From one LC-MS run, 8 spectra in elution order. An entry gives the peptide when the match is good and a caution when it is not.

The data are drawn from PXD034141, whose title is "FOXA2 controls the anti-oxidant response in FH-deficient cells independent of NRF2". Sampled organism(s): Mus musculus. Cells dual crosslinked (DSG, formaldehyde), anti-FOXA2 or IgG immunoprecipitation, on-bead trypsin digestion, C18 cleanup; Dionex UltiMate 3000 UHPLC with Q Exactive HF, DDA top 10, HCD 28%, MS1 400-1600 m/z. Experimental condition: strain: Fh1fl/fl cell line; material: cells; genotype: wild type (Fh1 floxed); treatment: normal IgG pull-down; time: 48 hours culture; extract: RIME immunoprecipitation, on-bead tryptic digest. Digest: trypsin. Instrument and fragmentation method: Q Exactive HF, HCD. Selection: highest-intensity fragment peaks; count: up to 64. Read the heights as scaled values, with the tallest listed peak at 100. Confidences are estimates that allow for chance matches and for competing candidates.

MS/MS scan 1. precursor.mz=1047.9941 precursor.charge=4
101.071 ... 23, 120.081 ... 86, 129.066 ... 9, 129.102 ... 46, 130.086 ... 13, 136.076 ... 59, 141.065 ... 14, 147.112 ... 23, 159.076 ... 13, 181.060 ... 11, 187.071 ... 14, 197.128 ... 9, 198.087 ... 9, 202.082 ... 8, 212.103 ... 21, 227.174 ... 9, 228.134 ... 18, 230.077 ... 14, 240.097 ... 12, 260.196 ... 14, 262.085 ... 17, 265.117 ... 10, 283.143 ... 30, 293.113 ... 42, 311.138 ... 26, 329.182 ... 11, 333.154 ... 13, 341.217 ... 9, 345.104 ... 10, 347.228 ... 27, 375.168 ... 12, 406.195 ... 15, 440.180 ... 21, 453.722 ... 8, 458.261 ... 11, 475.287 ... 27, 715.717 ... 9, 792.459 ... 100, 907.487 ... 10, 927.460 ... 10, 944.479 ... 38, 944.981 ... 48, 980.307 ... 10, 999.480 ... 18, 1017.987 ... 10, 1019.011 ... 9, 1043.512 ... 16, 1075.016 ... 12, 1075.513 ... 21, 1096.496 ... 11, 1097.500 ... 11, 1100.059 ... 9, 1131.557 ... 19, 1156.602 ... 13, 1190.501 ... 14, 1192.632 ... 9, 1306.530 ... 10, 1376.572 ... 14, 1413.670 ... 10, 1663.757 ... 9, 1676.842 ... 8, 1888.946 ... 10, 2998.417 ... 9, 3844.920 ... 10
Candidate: ADNN[Deamidated]FNKEQQNAFYEILNM[Oxidation]PNLNEEQRN[Deamidated]GFIQSLK
Confidence: 0.25
Not ruled out: ADN[Deamidated]NFNKEQQNAFYEILNM[Oxidation]PNLNEEQRN[Deamidated]GFIQSLK [0.20]; ADNNFN[Deamidated]KEQQNAFYEILNM[Oxidation]PNLNEEQRN[Deamidated]GFIQSLK [0.20]; ADNNFNKEQQ[Deamidated]NAFYEILNM[Oxidation]PNLNEEQRN[Deamidated]GFIQSLK [0.10]
Fragment matches, taking the likeliest candidate:
101.07: Q immonium
120.08: F immonium
129.10: y1-H2O+
130.09: y1-NH3+
136.08: Y immonium
147.11: y1+
159.08: a2+
187.07: b2+
202.08: int DN-CO
212.10: int PN
227.17: int IL
228.13: int LN
230.08: int DN
260.20: y2+
262.09: int NM[Oxidation]
265.12: int YE-CO
283.14: int FY-CO
293.11: int YE
311.14: int FY
329.18: int IQS
333.15: int NAF
341.22: int ILN
345.10: int DNN[Deamidated]
347.23: y3+
375.17: int LNM[Oxidation]
406.20: int YEI
440.18: int FYE
458.26: y4-NH3+
475.29: y4+
792.46: y7+
907.49: y8+
944.48: y16++
944.98: y16++ isotope
1017.99: y17++
1075.02: y18++
1075.51: y18++ isotope
1131.56: y19++
1190.50: b10+
1676.84: y14+

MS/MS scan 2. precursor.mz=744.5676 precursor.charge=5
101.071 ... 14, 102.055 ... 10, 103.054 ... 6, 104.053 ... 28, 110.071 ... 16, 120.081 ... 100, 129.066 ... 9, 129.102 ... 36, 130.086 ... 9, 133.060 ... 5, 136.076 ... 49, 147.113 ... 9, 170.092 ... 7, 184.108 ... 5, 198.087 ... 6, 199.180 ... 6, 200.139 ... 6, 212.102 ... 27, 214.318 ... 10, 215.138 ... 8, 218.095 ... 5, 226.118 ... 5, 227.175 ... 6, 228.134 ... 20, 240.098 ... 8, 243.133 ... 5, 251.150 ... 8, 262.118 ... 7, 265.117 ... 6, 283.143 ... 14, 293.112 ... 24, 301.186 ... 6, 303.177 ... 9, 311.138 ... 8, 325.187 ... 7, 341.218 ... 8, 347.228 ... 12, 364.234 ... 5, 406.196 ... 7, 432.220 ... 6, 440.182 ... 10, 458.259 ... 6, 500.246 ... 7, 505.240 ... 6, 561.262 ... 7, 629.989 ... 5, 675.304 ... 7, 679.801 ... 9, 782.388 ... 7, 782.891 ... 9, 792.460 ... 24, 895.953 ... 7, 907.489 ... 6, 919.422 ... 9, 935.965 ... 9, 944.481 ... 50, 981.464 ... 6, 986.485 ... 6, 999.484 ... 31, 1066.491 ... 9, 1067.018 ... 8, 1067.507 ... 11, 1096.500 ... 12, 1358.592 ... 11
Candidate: FNKDQQSAFYEILNMPNLNEEQRN[Deamidated]GFIQSLK selected as M+2
Confidence: 0.85
Not ruled out: none in contention
Mods: deamidation on N24; Species: Staphylococcus aureus; Order not shown by the fragments: F1-N2, K3-D4, Q5-A8, Y10-E11, N14-M15, N17-L18, N19-R23, G25-Q28, S29-L30
Fragment matches:
101.07: Q immonium
102.06: E immonium
104.05: M immonium
120.08: F immonium
129.10: y1-H2O+
130.09: y1-NH3+
136.08: Y immonium
147.11: y1+
184.11: int PN-CO
199.18: int IL-CO
200.14: int LN-CO
212.10: int PN
215.14: int EI-CO
227.18: int IL
228.13: int LN
243.13: int EI
262.12: b2+
265.12: int YE-CO
283.14: int FY-CO
293.11: int YE
311.14: int FY
325.19: int PNL
341.22: int ILN
347.23: y3+
406.20: int YEI
440.18: int FYE
458.26: y4-NH3+
500.25: int KDQQ
505.24: b4+
629.99: y16+++
679.80: b11++
782.39: y13++
782.89: y13++ isotope
792.46: y7+
895.95: y15++
907.49: y8+
919.42: b8+
935.97: y16-NH3++
944.48: y16++
1066.49: b9+
1067.02: y18++
1358.59: b11+

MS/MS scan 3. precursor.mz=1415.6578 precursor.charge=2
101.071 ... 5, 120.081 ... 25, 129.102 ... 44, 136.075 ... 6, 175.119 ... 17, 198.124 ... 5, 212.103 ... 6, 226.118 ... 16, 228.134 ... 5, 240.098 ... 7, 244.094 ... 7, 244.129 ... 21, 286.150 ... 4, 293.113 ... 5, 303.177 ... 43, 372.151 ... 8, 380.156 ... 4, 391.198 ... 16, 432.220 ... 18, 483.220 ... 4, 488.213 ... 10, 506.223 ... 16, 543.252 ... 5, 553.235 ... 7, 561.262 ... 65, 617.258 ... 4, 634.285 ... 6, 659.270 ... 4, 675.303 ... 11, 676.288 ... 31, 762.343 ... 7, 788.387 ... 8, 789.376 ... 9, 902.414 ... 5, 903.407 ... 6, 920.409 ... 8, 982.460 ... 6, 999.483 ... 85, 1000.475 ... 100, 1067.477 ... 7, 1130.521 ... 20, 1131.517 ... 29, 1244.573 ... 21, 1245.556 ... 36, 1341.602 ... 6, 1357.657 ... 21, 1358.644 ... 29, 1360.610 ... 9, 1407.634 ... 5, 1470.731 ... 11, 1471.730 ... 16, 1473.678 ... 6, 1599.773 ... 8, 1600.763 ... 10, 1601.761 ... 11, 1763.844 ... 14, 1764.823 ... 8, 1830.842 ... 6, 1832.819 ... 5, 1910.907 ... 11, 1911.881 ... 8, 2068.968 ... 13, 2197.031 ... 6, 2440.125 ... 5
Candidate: FN[Deamidated]KDQQSAFYEILNMPNLN[Deamidated]EEQR
Confidence: 0.90
Not ruled out: none in contention
Mods: deamidation on N2 and deamidation on N19; Mass error: +3.3 ppm; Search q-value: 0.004; Species: Staphylococcus aureus; Order not shown by the fragments: F1-K3, S7-A8
Fragment matches:
101.07: Q immonium
120.08: F immonium
136.08: Y immonium
175.12: y1+
212.10: int PN
228.13: int LN
244.09: int DQ
244.13: int N[Deamidated]K
286.15: y2-NH3+
293.11: int YE
303.18: y2+
372.15: int DQQ
391.20: b3+
432.22: y3+
488.21: b4-H2O+
506.22: b4+
543.25: y4-H2O+
561.26: y4+
617.26: b5-NH3+
634.29: b5+
659.27: y5-NH3+
676.29: y5+
762.34: b6+
789.38: y6+
902.41: b8-H2O+
903.41: y7+
920.41: b8+
982.46: y8-H2O+
1000.48: y8+
1067.48: b9+
1131.52: y9+
1245.56: y10+
1341.60: y11-NH3+
1358.64: y11+
1471.73: y12+
1600.76: y13+
1601.76: y13+ isotope
1763.84: y14+
1830.84: b15+
1910.91: y15+
2068.97: y17+
2197.03: y18+
2440.13: y20+

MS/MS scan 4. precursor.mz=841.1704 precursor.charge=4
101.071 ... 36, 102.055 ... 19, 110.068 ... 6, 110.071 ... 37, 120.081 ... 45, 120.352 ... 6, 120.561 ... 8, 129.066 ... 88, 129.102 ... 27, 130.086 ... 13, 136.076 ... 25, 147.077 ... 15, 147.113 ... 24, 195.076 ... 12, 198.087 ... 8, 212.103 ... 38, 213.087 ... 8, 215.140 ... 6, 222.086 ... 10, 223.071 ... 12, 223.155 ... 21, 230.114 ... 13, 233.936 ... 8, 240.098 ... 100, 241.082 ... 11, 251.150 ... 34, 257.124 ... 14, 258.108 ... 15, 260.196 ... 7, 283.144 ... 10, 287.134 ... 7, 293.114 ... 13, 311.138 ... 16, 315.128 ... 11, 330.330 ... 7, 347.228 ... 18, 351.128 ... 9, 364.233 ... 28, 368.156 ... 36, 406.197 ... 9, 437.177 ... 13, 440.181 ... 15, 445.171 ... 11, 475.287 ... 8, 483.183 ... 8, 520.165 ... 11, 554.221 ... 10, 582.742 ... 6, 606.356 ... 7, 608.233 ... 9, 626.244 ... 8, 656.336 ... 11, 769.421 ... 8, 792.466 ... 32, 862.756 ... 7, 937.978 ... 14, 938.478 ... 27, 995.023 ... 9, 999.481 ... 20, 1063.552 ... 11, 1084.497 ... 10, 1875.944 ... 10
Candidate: EQQNAFYEILHLPN[Deamidated]LTEEQRN[Deamidated]GFIQSLK
Confidence: 0.60
Not ruled out: EQQNAFYEILHLPNLTEEQ[Deamidated]RN[Deamidated]GFIQSLK [0.20]
Species: Staphylococcus aureus
Fragment matches, taking the likeliest candidate:
101.07: Q immonium
102.06: a1+
110.07: H immonium
120.08: F immonium
129.10: y1-H2O+
130.09: y1-NH3+
136.08: Y immonium
147.11: y1+
213.09: int PN[Deamidated]
215.14: int LT
223.16: int LH-CO
230.11: a2+
240.10: b2-H2O+
241.08: b2-NH3+
251.15: int LH
257.12: int QQ
258.11: b2+
260.20: y2+
283.14: int FY-CO
293.11: int YE
311.14: int FY
347.23: y3+
364.23: int ILH
368.16: b3-H2O+
406.20: int YEI
440.18: int FYE
475.29: y4+
483.18: b4-NH3+
554.22: b5-NH3+
792.47: y7+
938.48: y16++
995.02: y17++
1063.55: y18++
1875.94: y16+

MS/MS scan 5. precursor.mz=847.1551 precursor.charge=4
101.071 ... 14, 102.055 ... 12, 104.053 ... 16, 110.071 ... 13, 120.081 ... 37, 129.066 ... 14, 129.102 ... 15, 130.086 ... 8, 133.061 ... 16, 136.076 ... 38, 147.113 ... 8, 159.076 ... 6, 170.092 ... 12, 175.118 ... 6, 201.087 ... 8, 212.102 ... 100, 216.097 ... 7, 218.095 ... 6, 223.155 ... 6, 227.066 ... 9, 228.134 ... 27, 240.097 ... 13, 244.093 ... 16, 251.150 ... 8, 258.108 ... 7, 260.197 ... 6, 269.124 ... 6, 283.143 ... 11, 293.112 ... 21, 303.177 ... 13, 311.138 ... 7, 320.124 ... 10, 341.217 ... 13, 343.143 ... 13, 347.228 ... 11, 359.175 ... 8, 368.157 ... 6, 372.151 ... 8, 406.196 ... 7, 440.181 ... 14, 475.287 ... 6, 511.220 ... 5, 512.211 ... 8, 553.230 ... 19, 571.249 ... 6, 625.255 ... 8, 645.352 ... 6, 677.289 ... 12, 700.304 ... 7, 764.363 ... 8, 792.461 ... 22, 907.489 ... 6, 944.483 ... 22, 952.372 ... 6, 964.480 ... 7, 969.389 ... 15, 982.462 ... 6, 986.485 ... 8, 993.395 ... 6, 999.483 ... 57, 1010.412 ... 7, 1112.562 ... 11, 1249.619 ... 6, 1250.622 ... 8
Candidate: EQQNAFYEILN[Deamidated]M[Oxidation]PNLNEEQRN[Deamidated]GFIQSLK
Confidence: 0.50
Not ruled out: EQQNAFYEILNM[Oxidation]PNLNEEQRN[Deamidated]GFIQSLK selected as M+1 [0.30]
Fragment matches, taking the likeliest candidate:
101.07: Q immonium
102.06: a1+
104.05: M immonium
120.08: F immonium
129.10: y1-H2O+
130.09: y1-NH3+
136.08: Y immonium
147.11: y1+
240.10: b2-H2O+
258.11: b2+
260.20: y2+
320.12: int N[Deamidated]GF
347.23: y3+
368.16: b3-H2O+
406.20: int YEI
440.18: int FYE
475.29: y4+
511.22: int AFYE
571.25: b5+
700.30: b6-H2O+
792.46: y7+
907.49: y8+
944.48: y16++
993.40: b8-NH3+

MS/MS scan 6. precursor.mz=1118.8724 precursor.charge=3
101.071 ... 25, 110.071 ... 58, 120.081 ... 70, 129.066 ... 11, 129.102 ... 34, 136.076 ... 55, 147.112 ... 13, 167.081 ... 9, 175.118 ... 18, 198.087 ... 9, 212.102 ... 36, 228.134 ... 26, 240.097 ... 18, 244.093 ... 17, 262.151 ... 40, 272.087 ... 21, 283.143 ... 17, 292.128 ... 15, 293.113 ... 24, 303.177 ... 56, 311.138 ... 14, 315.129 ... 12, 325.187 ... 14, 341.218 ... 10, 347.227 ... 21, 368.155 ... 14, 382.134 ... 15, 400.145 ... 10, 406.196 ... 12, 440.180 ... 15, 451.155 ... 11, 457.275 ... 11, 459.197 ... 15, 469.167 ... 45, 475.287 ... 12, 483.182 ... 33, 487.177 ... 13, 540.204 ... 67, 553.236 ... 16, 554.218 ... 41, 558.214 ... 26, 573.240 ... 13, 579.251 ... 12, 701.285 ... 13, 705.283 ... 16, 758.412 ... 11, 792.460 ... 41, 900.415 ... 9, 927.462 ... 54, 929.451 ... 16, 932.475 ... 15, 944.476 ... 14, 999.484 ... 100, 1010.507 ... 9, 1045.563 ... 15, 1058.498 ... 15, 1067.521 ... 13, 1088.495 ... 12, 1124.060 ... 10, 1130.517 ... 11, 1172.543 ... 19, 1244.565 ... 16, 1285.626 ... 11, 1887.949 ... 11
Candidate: [Formyl]-DQQSAFYEILNMPNLNEEQRNGFIQSLK
Confidence: 0.35
Not ruled out: none in contention
Fragment matches:
101.07: Q immonium
120.08: F immonium
129.10: y1-H2O+
136.08: Y immonium
147.11: y1+
244.09: a2+
272.09: b2+
325.19: int PNL
341.22: int ILN
347.23: y3+
382.13: b3-H2O+
400.15: b3+
406.20: int YEI
440.18: int FYE
457.28: y4-H2O+
469.17: b4-H2O+
475.29: y4+
487.18: b4+
540.20: b5-H2O+
558.21: b5+
705.28: b6+
792.46: y7+

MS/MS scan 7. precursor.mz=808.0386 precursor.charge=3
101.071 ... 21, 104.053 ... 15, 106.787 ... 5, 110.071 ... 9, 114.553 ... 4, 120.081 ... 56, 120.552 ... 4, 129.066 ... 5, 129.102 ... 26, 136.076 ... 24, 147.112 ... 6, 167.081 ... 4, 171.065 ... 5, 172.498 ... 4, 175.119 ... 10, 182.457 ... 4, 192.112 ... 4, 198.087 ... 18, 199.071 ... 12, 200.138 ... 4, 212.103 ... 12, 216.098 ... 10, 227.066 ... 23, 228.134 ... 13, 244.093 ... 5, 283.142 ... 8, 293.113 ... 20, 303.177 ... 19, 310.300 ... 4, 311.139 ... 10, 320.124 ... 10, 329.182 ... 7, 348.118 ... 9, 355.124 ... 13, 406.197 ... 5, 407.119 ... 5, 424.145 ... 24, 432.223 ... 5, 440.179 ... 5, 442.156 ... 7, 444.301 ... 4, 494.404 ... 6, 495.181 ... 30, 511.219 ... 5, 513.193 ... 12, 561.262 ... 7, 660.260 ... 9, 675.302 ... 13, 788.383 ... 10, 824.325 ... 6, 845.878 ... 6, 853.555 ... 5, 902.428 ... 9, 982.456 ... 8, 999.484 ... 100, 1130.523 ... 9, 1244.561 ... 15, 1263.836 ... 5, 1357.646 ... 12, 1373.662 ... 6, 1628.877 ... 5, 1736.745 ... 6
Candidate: DQQ[Ammonia-loss]SAFYEILNMPNLNEEQR
Confidence: 0.60
Not ruled out: DQ[Ammonia-loss]QSAFYEILNMPNLNEEQR [0.15]
Fragment matches, taking the likeliest candidate:
101.07: Q immonium
104.05: M immonium
120.08: F immonium
136.08: Y immonium
175.12: y1+
199.07: int Q[Ammonia-loss]S
200.14: int LN-CO
212.10: int PN
216.10: a2+
227.07: b2-NH3+
228.13: int LN
244.09: b2+
283.14: int FY-CO
293.11: int YE
303.18: y2+
311.14: int FY
355.12: b3+
406.20: int YEI
424.15: b4-H2O+
432.22: y3+
440.18: int FYE
442.16: b4+
495.18: b5-H2O+
511.22: int AFYE
513.19: b5+
561.26: y4+
660.26: b6+
675.30: y5+
788.38: y6+
902.43: y7+
982.46: y8-NH3+
999.48: y8+
1130.52: y9+
1244.56: y10+
1357.65: y11+

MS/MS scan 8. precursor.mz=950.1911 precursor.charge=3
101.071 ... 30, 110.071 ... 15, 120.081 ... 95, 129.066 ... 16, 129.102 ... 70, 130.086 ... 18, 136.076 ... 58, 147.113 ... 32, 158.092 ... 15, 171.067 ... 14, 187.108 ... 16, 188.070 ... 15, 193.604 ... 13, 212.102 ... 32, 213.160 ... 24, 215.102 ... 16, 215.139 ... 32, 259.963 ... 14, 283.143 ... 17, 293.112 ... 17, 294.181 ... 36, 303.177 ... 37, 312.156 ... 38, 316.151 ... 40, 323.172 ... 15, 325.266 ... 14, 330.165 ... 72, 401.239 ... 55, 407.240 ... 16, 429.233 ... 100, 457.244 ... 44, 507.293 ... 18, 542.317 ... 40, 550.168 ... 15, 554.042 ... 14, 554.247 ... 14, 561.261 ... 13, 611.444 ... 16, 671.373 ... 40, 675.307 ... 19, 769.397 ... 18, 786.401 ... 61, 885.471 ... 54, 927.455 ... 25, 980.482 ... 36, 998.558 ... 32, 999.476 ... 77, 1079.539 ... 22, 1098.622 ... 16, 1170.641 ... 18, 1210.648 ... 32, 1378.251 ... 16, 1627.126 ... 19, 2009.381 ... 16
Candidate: ITDVIPPQAINEFTVLVLVN[Deamidated]TIYFK
Confidence: 0.90
Not ruled out: none in contention
Mods: deamidation on N20; Mass error: -5.6 ppm; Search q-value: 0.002; Species: Bos taurus; Order not shown by the fragments: I1-T2, P6-V17, T21-I22
Fragment matches:
101.07: Q immonium
120.08: F immonium
129.10: y1-H2O+
130.09: y1-NH3+
136.08: Y immonium
147.11: y1+
187.11: int DV-CO
213.16: int VI
215.10: int DV
215.14: b2+
294.18: y2+
312.16: b3-H2O+
316.15: int TDV
323.17: int PPQ
330.17: b3+
401.24: a4+
429.23: b4+
457.24: y3+
507.29: int PPQAI
542.32: b5+
671.37: y5+
786.40: y6+
885.47: y7+
998.56: y8+